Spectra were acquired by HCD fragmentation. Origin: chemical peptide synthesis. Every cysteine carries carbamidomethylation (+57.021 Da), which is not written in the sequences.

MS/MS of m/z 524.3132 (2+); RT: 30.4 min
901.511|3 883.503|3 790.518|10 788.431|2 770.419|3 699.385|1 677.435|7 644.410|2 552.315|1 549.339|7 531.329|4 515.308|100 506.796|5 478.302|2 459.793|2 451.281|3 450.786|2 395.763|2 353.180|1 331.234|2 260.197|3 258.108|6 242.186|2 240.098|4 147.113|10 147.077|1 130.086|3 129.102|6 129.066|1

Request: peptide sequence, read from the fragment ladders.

Precursor m/z 524.3132, charge 2+, neutral mass 1046.612 Da.

Reading from the C-terminal end, the y series starts at water plus a proton (19.018):
y1 147.113: +128.095 = K
y2 260.197: +113.084 = L/I
y3 331.234: +71.037 = A
y4 478.302: +147.068 = F
y5 549.339: +71.037 = A
y6 677.435: +128.096 = K
y7 790.518: +113.083 = L/I
Mass difference, last y ion to MH+: 257.10 = a gap that may be A + W, or C(+57.02) + P, or E + Q (this step gives no order)

b fragments, read from the N-terminus, starting with one proton (1.007):
b2 258.108: +257.101 = a gap that may be A + W, or C(+57.02) + P, or E + Q (this step gives no order)
b? 788.431: +530.323 = unidentified residues
b? 901.511: +113.080 = L/I
Mass difference, last b ion to MH+ minus H2O: 128.10 = K

What the steps support is {257.101}LKAFALK; they leave the rest open. I and L are not distinguished.

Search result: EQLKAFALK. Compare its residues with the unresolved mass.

EQ accounts for the 257.101 gap (calc. 257.101).
Peptide mass: 1046.612 Da (calculated).

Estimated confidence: high
Labelled peaks: 129.102 [y1-H2O], 130.086 [y1-NH3], 147.113 [y1], 240.098 [b2-H2O], 242.186 [y2-H2O], 258.108 [b2], 260.197 [y2], 331.234 [y3], 353.180 [b3-H2O], 395.763 [y7++], 451.281 [y8-NH3++], 459.793 [y8++], 478.302 [y4], 515.308 [parent-H2O++], 549.339 [y5], 552.315 [b5-H2O], 677.435 [y6], 699.385 [b6-H2O], 770.419 [b7-H2O], 788.431 [b7], 790.518 [y7], 883.503 [b8-H2O], 901.511 [b8]